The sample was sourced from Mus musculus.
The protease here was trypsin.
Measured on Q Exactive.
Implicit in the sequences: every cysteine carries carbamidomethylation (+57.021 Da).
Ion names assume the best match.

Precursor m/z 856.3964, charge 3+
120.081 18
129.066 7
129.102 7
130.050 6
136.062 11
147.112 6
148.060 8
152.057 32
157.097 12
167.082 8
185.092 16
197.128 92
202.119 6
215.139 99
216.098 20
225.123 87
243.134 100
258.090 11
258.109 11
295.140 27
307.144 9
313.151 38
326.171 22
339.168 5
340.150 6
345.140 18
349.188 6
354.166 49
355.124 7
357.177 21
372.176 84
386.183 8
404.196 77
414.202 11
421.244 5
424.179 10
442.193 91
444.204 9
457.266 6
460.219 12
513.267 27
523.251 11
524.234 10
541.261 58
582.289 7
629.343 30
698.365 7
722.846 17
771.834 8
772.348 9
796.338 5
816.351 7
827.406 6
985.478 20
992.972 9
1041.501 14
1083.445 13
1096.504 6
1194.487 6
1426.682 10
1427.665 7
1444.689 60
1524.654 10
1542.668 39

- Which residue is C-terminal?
  Lysine, symbol K.

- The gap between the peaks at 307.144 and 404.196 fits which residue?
  The separation is 97.052, consistent with proline (P) at residue mass 97.053.

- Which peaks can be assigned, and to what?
  imm(F) at 120.081 | y1-H2O at 129.102 | y1 at 147.112 | int(PS-CO) at 157.097 | int(PS-H2O) at 167.082 | int(PS) at 185.092 | int(VP) at 197.128 | a2 at 215.139 | int(SQ) at 216.098 | b2-H2O at 225.123 | b2 at 243.134 | int(PC) at 258.090 | int(QE) at 258.109 | int(PSQ-H2O) at 295.140 | y2 at 307.144 | int(PSQ) at 313.151 | int(EVP) at 326.171 | int(QEV-H2O) at 339.168 | int(SQE) at 345.140 | b3-H2O at 354.166 | int(QEV) at 357.177 | b3 at 372.176 | y3-H2O at 386.183 | y3 at 404.196 | y7-H3PO4^2 at 414.202 | int(PSQE) at 442.193 | int(PSFQ) at 460.219 | int(PSQEV) at 541.261 | y5 at 629.343 | y6-H3PO4 at 698.365 | y13-H3PO4^2 at 722.846 | y13^2 at 771.834 | y6 at 796.338 | y7-H3PO4 at 827.406 | y9-H3PO4 at 985.478 | y18-H3PO4^2 at 992.972 | y9 at 1083.445 | y10-NH3 at 1194.487 | y13-H3PO4 at 1444.689 | y13-H2O at 1524.654 | y13 at 1542.668

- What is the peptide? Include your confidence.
  1. ELELPSQEVPSFQGTES(ph)PKPCK (secure, 99%)

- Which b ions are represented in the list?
  b2 and b3.

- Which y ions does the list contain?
  y1, y2, y3, y5, y6, y9 and y13.

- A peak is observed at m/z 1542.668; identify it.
  The ion at m/z 1542.668 is y13, corresponding to the last 13 residues (PSFQGTESPKPCK), charge 1+.

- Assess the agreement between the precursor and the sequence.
  The computed m/z is 856.3960; the error is therefore +0.4 ppm.